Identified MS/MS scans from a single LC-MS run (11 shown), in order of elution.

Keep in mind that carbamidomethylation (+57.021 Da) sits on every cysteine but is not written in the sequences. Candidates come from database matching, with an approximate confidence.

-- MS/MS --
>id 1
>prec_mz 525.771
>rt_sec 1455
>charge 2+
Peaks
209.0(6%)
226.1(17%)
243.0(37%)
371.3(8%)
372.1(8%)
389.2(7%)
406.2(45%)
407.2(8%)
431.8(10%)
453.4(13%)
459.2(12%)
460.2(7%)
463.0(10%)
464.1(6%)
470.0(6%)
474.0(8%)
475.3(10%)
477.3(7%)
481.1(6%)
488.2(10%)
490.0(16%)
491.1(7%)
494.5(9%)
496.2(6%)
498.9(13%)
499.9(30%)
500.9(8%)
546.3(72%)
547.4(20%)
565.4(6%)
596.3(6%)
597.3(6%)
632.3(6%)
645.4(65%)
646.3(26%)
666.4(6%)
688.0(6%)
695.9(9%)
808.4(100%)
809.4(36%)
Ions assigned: b2-NH3 at 226.1, b2 at 243.0, b3-NH3 at 389.2, b3 at 406.2, b3 13C at 407.2, y4 at 459.2, b4-NH3 at 488.2, y5 at 546.3, y5 13C at 547.4, y6 at 645.4, y6 13C at 646.3, y7 at 808.4, y7 13C at 809.4
First choice: NQYVSNGLR (99%)
Formula: C44H71N15O15 | Calculated monoisotopic mass: 1049.5254 Da | Matched intensity: 66% | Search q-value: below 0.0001

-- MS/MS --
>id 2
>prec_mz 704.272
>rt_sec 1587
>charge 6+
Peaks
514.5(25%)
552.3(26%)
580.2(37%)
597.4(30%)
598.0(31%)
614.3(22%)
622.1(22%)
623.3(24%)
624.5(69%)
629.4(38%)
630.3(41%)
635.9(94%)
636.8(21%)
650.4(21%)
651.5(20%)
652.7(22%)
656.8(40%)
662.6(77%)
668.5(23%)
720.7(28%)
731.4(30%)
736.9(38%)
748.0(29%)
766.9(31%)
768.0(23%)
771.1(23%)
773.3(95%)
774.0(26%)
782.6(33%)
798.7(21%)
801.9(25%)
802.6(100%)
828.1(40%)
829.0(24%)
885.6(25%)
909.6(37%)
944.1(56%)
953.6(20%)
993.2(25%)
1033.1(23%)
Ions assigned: y5 at 668.5, b12²⁺ at 748.0, y18³⁺ at 773.3, b14²⁺ at 909.6, b16²⁺ at 1033.1
First choice: TLDHDRCDQHTDCYSCTANTNDCHWCNDHCVPR (90%)
Formula: C165H242N58O62S6 | Calculated monoisotopic mass: 4219.5891 Da | Matched intensity: 14% | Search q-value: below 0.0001

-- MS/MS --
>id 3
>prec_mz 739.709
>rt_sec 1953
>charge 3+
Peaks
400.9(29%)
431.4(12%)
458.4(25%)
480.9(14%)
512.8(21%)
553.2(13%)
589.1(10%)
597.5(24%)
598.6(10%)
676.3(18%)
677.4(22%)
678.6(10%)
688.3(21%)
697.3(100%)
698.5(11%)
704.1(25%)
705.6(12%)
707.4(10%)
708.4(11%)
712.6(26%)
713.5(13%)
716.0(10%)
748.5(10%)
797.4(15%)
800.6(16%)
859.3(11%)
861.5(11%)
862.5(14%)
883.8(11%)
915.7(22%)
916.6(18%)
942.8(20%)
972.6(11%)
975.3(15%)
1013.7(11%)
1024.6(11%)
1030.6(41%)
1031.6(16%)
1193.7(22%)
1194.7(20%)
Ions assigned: y7²⁺ at 400.9, b7²⁺ at 431.4, y8²⁺ at 458.4, b8²⁺ at 512.8, y10²⁺ or y5-H2O at 597.5, b6 at 748.5, y7 at 800.6, b14²⁺ at 859.3, b7 at 861.5, y8 or b15²⁺ at 915.7, b8 at 1024.6, y9 at 1030.6, y9 13C at 1031.6, y10 at 1193.7, y10 13C at 1194.7
First choice: LRPM[Oxidation]SM[Oxidation]LYYDDGQNIIKK (90%)
Formula: C97H157N25O30S2 | Calculated monoisotopic mass: 2216.0970 Da | Matched intensity: 39% | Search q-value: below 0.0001

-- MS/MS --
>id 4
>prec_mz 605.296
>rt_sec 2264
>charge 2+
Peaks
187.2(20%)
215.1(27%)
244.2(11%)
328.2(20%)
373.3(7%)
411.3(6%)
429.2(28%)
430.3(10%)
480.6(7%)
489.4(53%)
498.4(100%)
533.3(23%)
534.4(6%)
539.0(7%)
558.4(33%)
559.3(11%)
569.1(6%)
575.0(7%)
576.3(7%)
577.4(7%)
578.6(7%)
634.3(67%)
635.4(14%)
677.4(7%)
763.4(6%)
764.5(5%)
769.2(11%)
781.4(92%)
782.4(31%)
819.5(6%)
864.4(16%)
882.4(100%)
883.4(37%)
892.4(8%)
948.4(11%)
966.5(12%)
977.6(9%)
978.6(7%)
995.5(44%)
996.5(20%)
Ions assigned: a2 at 187.2, b2 at 215.1, y2 at 244.2, b3 at 328.2, y3 at 373.3, b4-H2O at 411.3, b4 at 429.2, b4 13C at 430.3, y8²⁺ at 498.4, y4 at 533.3, y4 13C at 534.4, y9-H2O²⁺ at 539.0, b5-H2O at 558.4, b5-H2O 13C at 559.3, b5 at 576.3, y5 at 634.3, y5 13C at 635.4, b6 at 677.4, y6-H2O at 763.4, y6 at 781.4, y6 13C at 782.4, b7-H2O at 819.5, y7-H2O at 864.4, y7 at 882.4, y7 13C at 883.4, b8-H2O at 948.4, b8 at 966.5, y8-H2O at 977.6, y8-H2O 13C at 978.6, y8 at 995.5, y8 13C at 996.5
First choice: DVLTFTCEPK (99%)
Formula: C53H84N12O18S | Calculated monoisotopic mass: 1208.5747 Da | Matched intensity: 88% | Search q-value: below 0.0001

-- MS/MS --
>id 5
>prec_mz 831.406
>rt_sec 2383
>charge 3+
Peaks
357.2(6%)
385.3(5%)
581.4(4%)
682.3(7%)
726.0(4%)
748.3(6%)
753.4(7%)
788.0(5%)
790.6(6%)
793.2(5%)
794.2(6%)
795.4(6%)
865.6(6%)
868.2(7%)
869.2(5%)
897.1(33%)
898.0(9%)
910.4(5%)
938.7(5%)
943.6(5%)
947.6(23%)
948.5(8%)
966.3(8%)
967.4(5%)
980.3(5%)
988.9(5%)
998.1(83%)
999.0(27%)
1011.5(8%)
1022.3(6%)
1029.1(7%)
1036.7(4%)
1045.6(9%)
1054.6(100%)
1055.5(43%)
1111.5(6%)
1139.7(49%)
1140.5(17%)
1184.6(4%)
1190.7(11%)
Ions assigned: b4 at 385.3, b6-H2O at 581.4, y15²⁺ at 897.1, y16²⁺ at 947.6, y17²⁺ at 998.1, y18-H2O²⁺ at 1045.6, y18²⁺ at 1054.6, y20²⁺ at 1139.7
First choice: ITGIITTGSTM[Oxidation]VEHNYYVSAYR (90%)
Formula: C110H170N28O36S | Calculated monoisotopic mass: 2491.2053 Da | Matched intensity: 54% | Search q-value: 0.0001

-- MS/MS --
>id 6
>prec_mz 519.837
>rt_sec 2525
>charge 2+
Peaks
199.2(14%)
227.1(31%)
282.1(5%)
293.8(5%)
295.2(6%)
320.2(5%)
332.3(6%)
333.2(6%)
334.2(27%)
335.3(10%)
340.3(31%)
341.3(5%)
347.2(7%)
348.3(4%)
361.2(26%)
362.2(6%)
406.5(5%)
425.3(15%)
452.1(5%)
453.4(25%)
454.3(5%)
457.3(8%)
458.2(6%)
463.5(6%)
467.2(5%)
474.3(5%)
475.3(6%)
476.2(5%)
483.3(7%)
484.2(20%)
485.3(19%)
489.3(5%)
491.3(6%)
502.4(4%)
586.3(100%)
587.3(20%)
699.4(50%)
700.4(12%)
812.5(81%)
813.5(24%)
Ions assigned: a2 at 199.2, b2 at 227.1, y5²⁺ at 293.8, b3 at 340.3, a4 at 425.3, b4 at 453.4, b4 13C at 454.3, y8²⁺ at 463.5, y4 at 489.3, y5 at 586.3, y5 13C at 587.3, y6 at 699.4, y6 13C at 700.4, y7 at 812.5, y7 13C at 813.5
First choice: ILILPNVTR (99%)
Formula: C48H87N13O12 | Calculated monoisotopic mass: 1037.6597 Da | Matched intensity: 67% | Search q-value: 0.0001

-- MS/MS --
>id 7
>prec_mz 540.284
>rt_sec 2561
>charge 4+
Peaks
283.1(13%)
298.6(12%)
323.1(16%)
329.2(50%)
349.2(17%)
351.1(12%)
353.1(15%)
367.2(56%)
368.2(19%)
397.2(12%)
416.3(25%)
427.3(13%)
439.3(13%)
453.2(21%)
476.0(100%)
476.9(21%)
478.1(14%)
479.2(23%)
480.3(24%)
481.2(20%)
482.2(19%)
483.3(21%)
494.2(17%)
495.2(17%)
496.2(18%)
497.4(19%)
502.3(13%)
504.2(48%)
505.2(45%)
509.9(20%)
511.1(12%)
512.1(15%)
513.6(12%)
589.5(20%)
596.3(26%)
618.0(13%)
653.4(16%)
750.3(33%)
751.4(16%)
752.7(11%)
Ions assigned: y3 at 329.2, y10²⁺ at 476.0, b5-H2O or y11-H2O²⁺ at 502.3, y13²⁺ at 589.5, y6 at 596.3, y14²⁺ at 618.0, y7 at 653.4
First choice: SFTLASSETGVGAPISGPGIPGR (90%)
Formula: C94H152N26O32 | Calculated monoisotopic mass: 2157.1066 Da | Matched intensity: 26% | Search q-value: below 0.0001

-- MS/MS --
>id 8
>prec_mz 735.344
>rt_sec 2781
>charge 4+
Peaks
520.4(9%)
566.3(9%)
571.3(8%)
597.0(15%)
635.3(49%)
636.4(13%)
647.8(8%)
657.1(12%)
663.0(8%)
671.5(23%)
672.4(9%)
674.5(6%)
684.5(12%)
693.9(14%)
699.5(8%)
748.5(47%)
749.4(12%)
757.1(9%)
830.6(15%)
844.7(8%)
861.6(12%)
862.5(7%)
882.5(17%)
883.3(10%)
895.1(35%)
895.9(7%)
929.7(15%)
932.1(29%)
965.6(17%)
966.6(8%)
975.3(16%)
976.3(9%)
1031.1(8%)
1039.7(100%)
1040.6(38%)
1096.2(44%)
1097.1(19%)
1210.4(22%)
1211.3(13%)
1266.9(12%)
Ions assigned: y4 at 520.4, b6 at 566.3, y5 at 635.3, y5 13C at 636.4, y6 at 748.5, y6 13C at 749.4, b18²⁺ at 830.6, y7 at 861.6, y7 13C at 862.5, b19²⁺ at 895.1, b20²⁺ at 975.3, b21²⁺ at 1039.7, b22²⁺ at 1096.2, b24²⁺ at 1210.4, b25²⁺ at 1266.9
First choice: GPEGPQGPPGHQGPPGPDECEILDIIM[Oxidation]K (90%)
Formula: C126H196N34O43S2 | Calculated monoisotopic mass: 2937.3637 Da | Matched intensity: 55% | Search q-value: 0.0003

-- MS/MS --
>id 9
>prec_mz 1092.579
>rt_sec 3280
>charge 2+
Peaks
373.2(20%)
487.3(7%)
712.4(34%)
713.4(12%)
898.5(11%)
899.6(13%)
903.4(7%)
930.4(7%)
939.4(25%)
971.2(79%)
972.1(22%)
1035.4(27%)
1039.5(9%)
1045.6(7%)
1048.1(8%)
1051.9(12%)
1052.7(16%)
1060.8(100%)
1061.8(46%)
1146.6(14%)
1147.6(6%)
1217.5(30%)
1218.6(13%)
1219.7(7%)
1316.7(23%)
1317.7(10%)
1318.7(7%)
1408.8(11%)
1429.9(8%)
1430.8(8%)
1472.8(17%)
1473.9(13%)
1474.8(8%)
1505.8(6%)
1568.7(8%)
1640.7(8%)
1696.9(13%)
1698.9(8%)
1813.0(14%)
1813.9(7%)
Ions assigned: y3 at 373.2, y6 at 712.4, y6 13C at 713.4, y7 at 898.5, y17²⁺ at 971.2, y18²⁺ at 1035.4, y8 at 1045.6, y9 at 1146.6, y9 13C at 1147.6, y10 at 1217.5, y10 13C at 1218.6, y11 at 1316.7, y11 13C at 1317.7, y12 at 1429.9, y12 13C at 1430.8, b13 at 1472.8, b13 13C at 1473.9, y15 at 1696.9, b15 at 1698.9
First choice: DKPM[Oxidation]GPLLVATFWPELPEK (99%)
Formula: C103H158N22O28S | Calculated monoisotopic mass: 2183.1337 Da | Matched intensity: 50% | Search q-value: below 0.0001

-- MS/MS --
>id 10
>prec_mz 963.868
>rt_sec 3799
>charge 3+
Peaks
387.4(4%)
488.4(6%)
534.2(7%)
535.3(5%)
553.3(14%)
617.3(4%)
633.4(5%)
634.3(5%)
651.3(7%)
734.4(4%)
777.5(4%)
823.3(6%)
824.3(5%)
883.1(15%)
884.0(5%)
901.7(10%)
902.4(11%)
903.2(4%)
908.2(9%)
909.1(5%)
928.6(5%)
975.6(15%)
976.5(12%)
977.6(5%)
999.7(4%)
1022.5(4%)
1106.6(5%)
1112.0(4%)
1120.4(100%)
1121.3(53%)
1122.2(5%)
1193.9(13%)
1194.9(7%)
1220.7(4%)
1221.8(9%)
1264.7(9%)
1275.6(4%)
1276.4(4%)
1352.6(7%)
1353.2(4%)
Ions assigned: y9²⁺ at 488.4, y10²⁺ at 553.3, b6-H2O at 633.4, b6 at 651.3, y24³⁺ at 883.1, y17²⁺ at 908.2, y9 at 975.6, y9 13C at 976.5, y21²⁺ at 1120.4, y22²⁺ at 1193.9
First choice: VSGPYFPTLLGLSLQVLEPPQHGALQK (90%)
Formula: C135H213N33O37 | Calculated monoisotopic mass: 2888.5800 Da | Matched intensity: 48% | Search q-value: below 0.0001

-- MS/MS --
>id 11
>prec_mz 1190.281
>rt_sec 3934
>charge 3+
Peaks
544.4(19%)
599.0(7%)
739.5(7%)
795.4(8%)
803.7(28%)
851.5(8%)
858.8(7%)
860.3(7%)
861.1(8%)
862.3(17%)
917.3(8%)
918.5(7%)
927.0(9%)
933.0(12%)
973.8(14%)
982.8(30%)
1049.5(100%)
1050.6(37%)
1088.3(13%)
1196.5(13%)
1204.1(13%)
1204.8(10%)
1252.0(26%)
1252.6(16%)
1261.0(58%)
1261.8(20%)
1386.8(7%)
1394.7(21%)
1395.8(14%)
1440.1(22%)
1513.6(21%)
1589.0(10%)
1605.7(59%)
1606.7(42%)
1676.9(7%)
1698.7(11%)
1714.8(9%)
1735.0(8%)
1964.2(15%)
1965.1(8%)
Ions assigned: y5 at 544.4, y10²⁺ at 599.0, y14²⁺ at 803.7, b16²⁺ at 862.3, b19-H2O²⁺ at 973.8, b19²⁺ at 982.8, y9 at 1049.5, y9 13C at 1050.6, b21²⁺ at 1088.3, y10 at 1196.5, b24²⁺ at 1261.0, y12 at 1394.7, y12 13C at 1395.8, b27²⁺ at 1440.1, b28²⁺ at 1513.6, y14 at 1605.7, y14 13C at 1606.7, y15 at 1676.9, b19 at 1964.2, b19 13C at 1965.1
First choice: GTSQLHGM[Oxidation]DLLVLLDLIGAPNPTFPNFFPNSAR (90%)
Formula: C162H250N42O47S | Calculated monoisotopic mass: 3567.8184 Da | Matched intensity: 72% | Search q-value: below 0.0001

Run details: In terms of species, the sample is from Homo sapiens. Recorded for this sample: strain: endometrial stromal cells from menstrual blood; material: conditioned medium (secretome); treatment: sublethal H2O2 oxidative stress (senescent); time: 7 days after oxidative stress; medium: serum-free DMEM/F12, 16 h conditioning. The digesting enzyme was trypsin. The instrument used was LTQ Orbitrap Velos. Expect fragment mass errors of up to 0.5 m/z.